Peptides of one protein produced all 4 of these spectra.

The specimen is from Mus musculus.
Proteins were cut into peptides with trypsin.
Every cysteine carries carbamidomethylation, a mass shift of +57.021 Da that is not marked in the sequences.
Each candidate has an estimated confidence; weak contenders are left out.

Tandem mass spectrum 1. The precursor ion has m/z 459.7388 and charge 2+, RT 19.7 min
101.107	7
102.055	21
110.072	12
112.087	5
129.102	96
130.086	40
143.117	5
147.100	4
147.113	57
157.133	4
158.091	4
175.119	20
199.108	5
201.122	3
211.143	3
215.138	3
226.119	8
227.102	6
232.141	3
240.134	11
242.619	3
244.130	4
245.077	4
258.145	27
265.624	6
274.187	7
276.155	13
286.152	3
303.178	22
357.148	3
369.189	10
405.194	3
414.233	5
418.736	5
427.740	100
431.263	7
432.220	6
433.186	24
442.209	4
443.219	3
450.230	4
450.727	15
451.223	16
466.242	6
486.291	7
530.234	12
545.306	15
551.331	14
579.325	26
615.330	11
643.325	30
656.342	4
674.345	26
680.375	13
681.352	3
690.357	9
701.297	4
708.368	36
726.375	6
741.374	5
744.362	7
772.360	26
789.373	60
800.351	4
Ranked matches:
1. RM[+15.9949]EPLEK	very high, 98%
Assigned peaks:
101.107 → imm K
102.055 → imm E
112.087 → imm R-NH3
129.102 → y1-H2O+
130.086 → y1-NH3+
147.113 → y1+
258.145 → y2-H2O+
265.624 → b4++
276.155 → y2+
369.189 → b3-CH4SO+
405.194 → a3+
427.740 → precursor-CH4SO++
433.186 → b3+
450.727 → precursor-H2O++
451.223 → precursor-NH3++
466.242 → b4-CH4SO+
486.291 → y4+
530.234 → b4+
579.325 → b5-CH4SO+
615.330 → y5+
643.325 → b5+
708.368 → b6-CH4SO+
744.362 → y6-H2O+
772.360 → b6+

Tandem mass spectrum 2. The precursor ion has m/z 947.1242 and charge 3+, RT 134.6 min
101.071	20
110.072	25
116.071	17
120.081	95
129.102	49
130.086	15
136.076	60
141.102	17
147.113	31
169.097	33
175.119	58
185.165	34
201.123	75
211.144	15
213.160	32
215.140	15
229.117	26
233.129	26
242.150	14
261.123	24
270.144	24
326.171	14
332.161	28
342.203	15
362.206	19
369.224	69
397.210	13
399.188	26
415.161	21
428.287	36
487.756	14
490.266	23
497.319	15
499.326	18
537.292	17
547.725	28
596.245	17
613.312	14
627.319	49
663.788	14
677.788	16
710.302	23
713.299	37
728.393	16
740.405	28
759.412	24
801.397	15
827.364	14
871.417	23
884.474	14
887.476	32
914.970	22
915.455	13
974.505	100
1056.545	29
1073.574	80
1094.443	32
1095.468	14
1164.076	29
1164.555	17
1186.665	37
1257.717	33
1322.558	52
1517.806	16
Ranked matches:
1. DLPAMDKDSFSDPYAIVSFLHQSQK	very high, 99%
Assigned peaks:
101.071 → imm Q
110.072 → imm H
120.081 → imm F
129.102 → y1-H2O+
130.086 → y1-NH3+
136.076 → imm Y
141.102 → internal-PA-CO
147.113 → y1+
169.097 → internal-PA
185.165 → internal-IV-CO
201.123 → a2+
211.144 → internal-LP
213.160 → internal-IV
229.117 → b2+
233.129 → internal-PY-CO
261.123 → internal-PY
326.171 → b3+
332.161 → internal-PYA
362.206 → y3+
397.210 → b4+
487.756 → y8++
490.266 → y4+
537.292 → y9++
627.319 → y5+
710.302 → b13++
740.405 → y6+
759.412 → y13++
827.364 → b15++
887.476 → y7+
974.505 → y8+
1056.545 → y9-NH3+
1073.574 → y9+
1186.665 → y10+
1257.717 → y11+
1322.558 → b12+
1517.806 → y13+

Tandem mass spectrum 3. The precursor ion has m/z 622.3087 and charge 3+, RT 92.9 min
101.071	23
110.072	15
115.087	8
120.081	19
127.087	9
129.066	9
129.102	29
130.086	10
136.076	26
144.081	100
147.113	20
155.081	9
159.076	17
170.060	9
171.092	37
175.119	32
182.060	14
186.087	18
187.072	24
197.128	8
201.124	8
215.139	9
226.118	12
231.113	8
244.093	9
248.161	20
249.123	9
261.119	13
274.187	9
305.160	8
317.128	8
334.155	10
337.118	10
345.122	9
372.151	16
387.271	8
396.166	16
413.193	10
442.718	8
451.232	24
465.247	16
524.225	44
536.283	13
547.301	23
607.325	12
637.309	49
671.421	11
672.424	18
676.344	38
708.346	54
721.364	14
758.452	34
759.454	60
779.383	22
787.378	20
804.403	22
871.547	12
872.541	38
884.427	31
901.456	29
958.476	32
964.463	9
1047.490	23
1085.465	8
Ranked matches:
1. [-17.0265]-QFHQLAAQGPQECLVR	very high, 99%
Assigned peaks:
101.071 → imm Q
110.072 → imm H
120.081 → imm F
175.119 → y1+
231.113 → a2+
274.187 → y2+
387.271 → y3+
396.166 → b3+
413.193 → internal-FHQ
442.718 → y7-NH3++
451.232 → y7++
524.225 → b4+
547.301 → y4+
637.309 → b5+
676.344 → y5+
708.346 → b6+
779.383 → b7+
787.378 → y6-NH3+
804.403 → y6+
884.427 → y7-NH3+
901.456 → y7+
958.476 → y8+
964.463 → b9+
Probable co-eluting peptide: DAGQISGLNVLR, 2+, precursor 621.84. Ions: b2+ 187.072, b3+ 244.093, b4+ 372.151, y6+ 671.421, y7+ 758.452

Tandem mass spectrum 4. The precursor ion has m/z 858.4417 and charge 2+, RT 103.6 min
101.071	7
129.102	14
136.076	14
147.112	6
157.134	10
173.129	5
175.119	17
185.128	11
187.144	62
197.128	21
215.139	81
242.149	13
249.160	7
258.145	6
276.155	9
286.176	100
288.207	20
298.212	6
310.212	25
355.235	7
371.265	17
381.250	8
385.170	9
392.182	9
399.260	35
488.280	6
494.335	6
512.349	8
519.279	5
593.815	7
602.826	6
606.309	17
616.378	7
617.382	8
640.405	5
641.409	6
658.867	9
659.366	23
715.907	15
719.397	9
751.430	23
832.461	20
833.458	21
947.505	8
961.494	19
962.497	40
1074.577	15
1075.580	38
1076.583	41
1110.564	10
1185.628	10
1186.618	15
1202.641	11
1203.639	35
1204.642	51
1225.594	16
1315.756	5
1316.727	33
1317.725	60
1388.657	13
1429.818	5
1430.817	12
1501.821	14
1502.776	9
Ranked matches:
1. ITLYDYDLLSKDEK	very high, 99%
Assigned peaks:
129.102 → y1-H2O+
136.076 → imm Y
147.112 → y1+
187.144 → a2+
197.128 → b2-H2O+
215.139 → b2+
258.145 → y2-H2O+
276.155 → y2+
310.212 → b3-H2O+
392.182 → internal-LYD
519.279 → y4+
606.309 → b5+
719.397 → y6+
947.505 → y8+
1110.564 → b9+
1225.594 → y10+
1388.657 → y11+
Probable co-eluting peptide: TLAILQIESEKAELR, 2+, precursor 857.49. Ions: y1+ 175.119, b3+ 286.176, b4+ 399.260, y4+ 488.280, y5+ 616.378, b6+ 640.405, y8+ 961.494, y9+ 1074.577, y10+ 1202.641

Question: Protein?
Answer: Dysferlin (Dysf, Q9ESD7).